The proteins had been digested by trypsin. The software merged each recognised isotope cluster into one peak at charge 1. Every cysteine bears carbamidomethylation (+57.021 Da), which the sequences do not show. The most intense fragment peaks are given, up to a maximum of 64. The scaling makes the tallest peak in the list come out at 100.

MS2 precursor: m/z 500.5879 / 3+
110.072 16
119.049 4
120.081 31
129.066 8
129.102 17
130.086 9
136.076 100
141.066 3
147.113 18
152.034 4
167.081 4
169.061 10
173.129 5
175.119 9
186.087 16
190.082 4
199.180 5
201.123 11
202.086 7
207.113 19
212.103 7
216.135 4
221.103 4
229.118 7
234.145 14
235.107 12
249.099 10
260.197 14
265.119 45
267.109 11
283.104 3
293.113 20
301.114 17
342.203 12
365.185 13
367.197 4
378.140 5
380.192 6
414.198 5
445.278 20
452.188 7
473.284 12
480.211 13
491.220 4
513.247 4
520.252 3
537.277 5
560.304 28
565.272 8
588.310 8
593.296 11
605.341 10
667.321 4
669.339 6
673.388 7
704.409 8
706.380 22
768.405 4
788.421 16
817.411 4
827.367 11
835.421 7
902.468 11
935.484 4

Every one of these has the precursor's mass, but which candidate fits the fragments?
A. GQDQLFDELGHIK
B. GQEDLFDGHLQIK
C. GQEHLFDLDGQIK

C, i.e. GQEHLFDLDGQIK. A count of matched b and y ions gives 4 for A, 3 for B and 11 for C.

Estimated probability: 99%
Peak assignments: 110.07 -> immonium H, 120.08 -> immonium F, 129.10 -> y1-H2O, 130.09 -> y1-NH3, 147.11 -> y1, 169.06 -> b2-NH3, 186.09 -> b2, 260.20 -> y2, 301.11 -> int. DGQ, 380.19 -> int. EHL, 414.20 -> int. LDGQ, 445.28 -> y4, 452.19 -> b4, 513.25 -> int. HLFD, 537.28 -> a5, 560.30 -> y5, 565.27 -> b5, 673.39 -> y6, 788.42 -> y7, 827.37 -> b7, 935.48 -> y8